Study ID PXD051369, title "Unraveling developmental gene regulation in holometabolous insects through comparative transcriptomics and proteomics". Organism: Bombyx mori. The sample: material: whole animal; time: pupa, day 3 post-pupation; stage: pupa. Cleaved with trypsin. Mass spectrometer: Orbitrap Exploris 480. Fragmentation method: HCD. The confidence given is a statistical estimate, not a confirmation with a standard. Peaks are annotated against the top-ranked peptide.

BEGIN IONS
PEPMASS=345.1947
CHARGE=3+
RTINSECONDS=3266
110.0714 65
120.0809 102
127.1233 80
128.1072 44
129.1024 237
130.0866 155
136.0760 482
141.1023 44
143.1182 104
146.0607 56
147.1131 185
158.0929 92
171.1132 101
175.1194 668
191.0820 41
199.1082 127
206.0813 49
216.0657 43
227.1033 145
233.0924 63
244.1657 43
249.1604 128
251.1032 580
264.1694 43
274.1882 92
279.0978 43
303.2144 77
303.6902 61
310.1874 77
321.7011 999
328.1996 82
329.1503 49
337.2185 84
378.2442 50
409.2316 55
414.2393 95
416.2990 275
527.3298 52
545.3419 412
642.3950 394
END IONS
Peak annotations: 136.0760 [Y immonium]; 158.0929 [y1-NH3]; 175.1194 [y1]; 199.1082 [int. PE-CO]; 227.1033 [int. PE]; 251.1032 [a2]; 264.1694 [y4-H2O(2+)]; 279.0978 [b2]; 303.2144 [y2]; 321.7011 [y5(2+)]; 378.2442 [y6(2+)]; 416.2990 [y3]; 527.3298 [y4-H2O]; 545.3419 [y4]; 642.3950 [y5]
Call: DYIPEIKR
Assignment confidence: 99%
Close rivals: none
PTMs: none | Formula: C47H76N12O14 | Precursor mass error: +1.8 ppm | Source protein: glutamine--fructose-6-phosphate transaminase (isomerizing) (101743496, A0A8R2ALC1) | Position in protein: 351-358